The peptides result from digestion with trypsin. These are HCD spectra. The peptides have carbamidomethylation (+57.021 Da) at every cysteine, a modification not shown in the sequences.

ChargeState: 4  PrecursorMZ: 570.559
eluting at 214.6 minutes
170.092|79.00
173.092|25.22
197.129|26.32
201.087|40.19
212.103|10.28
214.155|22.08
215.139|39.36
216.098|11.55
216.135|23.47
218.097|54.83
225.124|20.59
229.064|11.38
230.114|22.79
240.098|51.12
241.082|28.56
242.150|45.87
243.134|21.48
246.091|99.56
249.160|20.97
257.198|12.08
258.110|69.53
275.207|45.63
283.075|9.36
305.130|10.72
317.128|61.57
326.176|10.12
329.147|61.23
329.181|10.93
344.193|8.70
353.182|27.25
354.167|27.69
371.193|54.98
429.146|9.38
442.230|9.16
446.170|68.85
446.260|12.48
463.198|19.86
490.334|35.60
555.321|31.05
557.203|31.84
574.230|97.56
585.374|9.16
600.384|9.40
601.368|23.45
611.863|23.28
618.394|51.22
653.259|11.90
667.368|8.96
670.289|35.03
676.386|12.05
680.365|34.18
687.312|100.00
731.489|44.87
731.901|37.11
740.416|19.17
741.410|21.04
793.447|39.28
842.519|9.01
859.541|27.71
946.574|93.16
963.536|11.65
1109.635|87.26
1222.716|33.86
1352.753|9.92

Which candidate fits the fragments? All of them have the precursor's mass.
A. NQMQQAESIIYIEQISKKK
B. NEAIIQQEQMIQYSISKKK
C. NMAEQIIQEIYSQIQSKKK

Option C, NMAEQIIQEIYSQIQSKKK. b and y ions that find a matching peak: 3 for A, 2 for B and 17 for C.

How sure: 0.99
Peak identities:
173.092	int. AE-CO
201.087	int. AE
214.155	int. QI-CO
215.139	int. EI-CO
216.098	int. SQ
216.135	int. SK
218.097	a_2
225.124	int. EI-H2O
229.064	b_2-NH3
230.114	int. EQ-CO
240.098	int. EQ-H2O
242.150	int. QI
243.134	int. EI
246.091	b_2
257.198	y_2-H2O
258.110	int. EQ
275.207	y_2
317.128	b_3
329.147	int. AEQ
329.181	int. SQI
344.193	int. QSK
353.182	int. EQI-H2O
371.193	int. EQI
429.146	b_4-NH3
442.230	int. AEQI
446.170	b_4
490.334	y_4
555.321	y_9²⁺
557.203	b_5-NH3
574.230	b_5
600.384	y_5-H2O
601.368	y_5-NH3
611.863	y_10²⁺
618.394	y_5
667.368	y_11-H2O²⁺
670.289	b_6-NH3
676.386	y_11²⁺
687.312	b_6
731.489	y_6
731.901	y_12-NH3²⁺
740.416	y_12²⁺
842.519	y_7-NH3
859.541	y_7
946.574	y_8
1109.635	y_9
1222.716	y_10